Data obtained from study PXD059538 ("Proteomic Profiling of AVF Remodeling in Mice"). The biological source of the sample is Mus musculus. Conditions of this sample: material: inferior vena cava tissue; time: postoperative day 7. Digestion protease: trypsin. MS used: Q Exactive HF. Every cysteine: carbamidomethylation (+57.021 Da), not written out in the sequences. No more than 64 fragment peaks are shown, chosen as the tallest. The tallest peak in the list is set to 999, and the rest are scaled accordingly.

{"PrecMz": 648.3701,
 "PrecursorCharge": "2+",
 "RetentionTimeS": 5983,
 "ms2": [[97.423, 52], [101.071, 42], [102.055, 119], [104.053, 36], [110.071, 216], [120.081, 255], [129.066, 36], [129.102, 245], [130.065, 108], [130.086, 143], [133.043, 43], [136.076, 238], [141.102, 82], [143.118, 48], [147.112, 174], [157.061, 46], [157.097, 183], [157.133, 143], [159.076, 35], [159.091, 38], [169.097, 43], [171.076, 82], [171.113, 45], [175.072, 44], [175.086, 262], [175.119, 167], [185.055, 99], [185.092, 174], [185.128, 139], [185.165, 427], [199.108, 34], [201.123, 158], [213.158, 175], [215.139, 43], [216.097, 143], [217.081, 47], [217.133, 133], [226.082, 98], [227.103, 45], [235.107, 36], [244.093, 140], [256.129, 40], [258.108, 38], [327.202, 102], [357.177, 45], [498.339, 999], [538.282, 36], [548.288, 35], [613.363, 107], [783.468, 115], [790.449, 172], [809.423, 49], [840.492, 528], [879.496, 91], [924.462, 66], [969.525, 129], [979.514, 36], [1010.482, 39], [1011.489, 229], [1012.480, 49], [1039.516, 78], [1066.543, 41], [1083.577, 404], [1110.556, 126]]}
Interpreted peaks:
175.119: y1 +R
498.339: y4 +PLL
613.363: y5 +D
783.468: y7 +GI
840.492: y8 +G
969.525: y9 +E
1083.577: y10 +N
213.158: b2 +IV
327.202: b3 +N
1066.543: y10-NH3
185.165: a2
226.082: int. EGG-H2O
244.093: int. EGG
357.177: int. EGGI
102.055: imm E
Best candidate: IVNEGGIDPLLR
ID confidence: confident, 99%
Not ruled out: none
Formula: C57H98N16O18
Error: +0.9 ppm
Share of listed intensity explained: 43%
Bonds covered: 7 of 11
Source protein: Peroxidasin homolog (Pxdn, Q3UQ28)
Location: 1105-1116
Organism: Mus musculus
Stretches of unproven order: I1-V2, G6-I7, P9-L11